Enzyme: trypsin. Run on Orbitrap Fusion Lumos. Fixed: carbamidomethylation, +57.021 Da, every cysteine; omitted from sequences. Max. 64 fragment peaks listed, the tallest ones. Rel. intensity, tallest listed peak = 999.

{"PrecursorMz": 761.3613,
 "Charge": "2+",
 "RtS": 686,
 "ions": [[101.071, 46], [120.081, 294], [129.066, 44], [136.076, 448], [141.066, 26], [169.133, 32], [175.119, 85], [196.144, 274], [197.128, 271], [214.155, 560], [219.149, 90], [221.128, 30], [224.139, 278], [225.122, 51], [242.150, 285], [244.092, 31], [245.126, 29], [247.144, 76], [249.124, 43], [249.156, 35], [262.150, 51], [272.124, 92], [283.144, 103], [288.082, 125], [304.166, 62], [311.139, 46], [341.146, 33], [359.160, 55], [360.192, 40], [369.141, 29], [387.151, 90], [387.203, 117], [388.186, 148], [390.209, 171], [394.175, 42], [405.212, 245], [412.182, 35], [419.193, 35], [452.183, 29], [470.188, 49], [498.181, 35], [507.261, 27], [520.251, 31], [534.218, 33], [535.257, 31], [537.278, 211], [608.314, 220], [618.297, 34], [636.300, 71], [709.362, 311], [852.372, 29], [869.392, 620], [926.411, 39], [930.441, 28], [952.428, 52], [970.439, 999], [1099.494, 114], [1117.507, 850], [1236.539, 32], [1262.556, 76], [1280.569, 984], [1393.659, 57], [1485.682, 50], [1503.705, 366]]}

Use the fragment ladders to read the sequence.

Neutral precursor mass: 1520.708 Da, from m/z 761.3613 at charge 2+.

With water plus a proton (19.018) as the starting point, the y ladder from the C-terminus reads:
y1 175.119: +156.101 = R
y2 262.150: +87.031 = S
y ion 390.209: +128.059 = a gap that fits Q, or A + G (order open)
y ion 537.278: +147.069 = F
y ion 608.314: +71.036 = A
y ion 709.362: +101.048 = T
y ion 869.392: +160.030 = C(+57.02)
y ion 970.439: +101.047 = T
y ion 1117.507: +147.068 = F
y ion 1280.569: +163.062 = Y
y ion 1393.659: +113.090 = L/I
From the final y ion to the full peptide (MH+): 128.06 = Q

b series, N-terminal residue first, counted from a proton (1.007):
b2 242.150: +241.143 = a gap that fits L/I + Q (order open)
b3 405.212: +163.062 = Y

From these steps alone: QLYFTCTAF[128.059]SR. Any L could be I.

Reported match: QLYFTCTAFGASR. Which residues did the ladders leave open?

128.059: GA, 128.059 by calculation
Calculated mass 1520.708 Da; observed 1520.708 Da.

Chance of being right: 99%
Annotation: {"175.119": "y1", "262.150": "y2", "390.209": "y4", "537.278": "y5", "608.314": "y6", "709.362": "y7", "869.392": "y8", "970.439": "y9", "1117.507": "y10", "1280.569": "y11", "1393.659": "y12", "242.150": "b2", "405.212": "b3", "245.126": "y2-NH3", "520.251": "y5-NH3", "852.372": "y8-NH3", "952.428": "y9-H2O", "1099.494": "y10-H2O", "1262.556": "y11-H2O", "224.139": "b2-H2O", "225.122": "b2-NH3", "387.203": "b3-H2O", "388.186": "b3-NH3", "535.257": "b4-NH3", "636.300": "b5-NH3", "101.071": "a1", "214.155": "a2", "129.066": "int GA", "221.128": "int FT-CO", "249.124": "int FT", "283.144": "int YF-CO", "311.139": "int YF", "120.081": "imm. F", "136.076": "imm. Y"}